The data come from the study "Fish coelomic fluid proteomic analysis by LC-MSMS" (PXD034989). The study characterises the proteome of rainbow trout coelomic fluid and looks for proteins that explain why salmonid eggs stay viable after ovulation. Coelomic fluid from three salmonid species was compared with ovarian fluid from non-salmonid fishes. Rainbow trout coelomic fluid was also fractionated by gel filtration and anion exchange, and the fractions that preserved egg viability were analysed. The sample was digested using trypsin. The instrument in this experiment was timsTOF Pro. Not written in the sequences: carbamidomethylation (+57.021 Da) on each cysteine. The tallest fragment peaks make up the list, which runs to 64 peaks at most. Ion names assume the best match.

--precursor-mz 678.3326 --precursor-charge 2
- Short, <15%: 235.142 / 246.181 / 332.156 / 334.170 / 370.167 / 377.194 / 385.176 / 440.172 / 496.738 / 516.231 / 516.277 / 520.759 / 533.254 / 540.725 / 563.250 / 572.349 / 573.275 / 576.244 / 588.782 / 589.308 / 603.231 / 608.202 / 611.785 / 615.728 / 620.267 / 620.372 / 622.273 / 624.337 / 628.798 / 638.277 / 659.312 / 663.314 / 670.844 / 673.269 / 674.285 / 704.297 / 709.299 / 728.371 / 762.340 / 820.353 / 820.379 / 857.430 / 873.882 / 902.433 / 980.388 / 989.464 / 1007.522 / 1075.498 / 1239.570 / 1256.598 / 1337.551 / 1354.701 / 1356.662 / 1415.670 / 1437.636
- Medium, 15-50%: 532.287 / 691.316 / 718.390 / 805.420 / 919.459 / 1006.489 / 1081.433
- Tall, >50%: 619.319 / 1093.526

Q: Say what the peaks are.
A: 532.287 = y_4+; 619.319 = y_5+ +S; 718.390 = y_6+ +V; 805.420 = y_7+ +S; 919.459 = y_8+ +N; 1006.489 = y_9+ +S; 1093.526 = y_10+ +S; 1256.598 = y_11+ +Y; 628.798 = y_11++; 638.277 = b_6+; 902.433 = y_8-NH3+; 989.464 = y_9-NH3+; 1239.570 = y_11-NH3+; 620.267 = b_6-H2O+; 235.142 = a_2+

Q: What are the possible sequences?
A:
- VYSSNSVSPPYR (confident)

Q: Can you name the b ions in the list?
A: b6.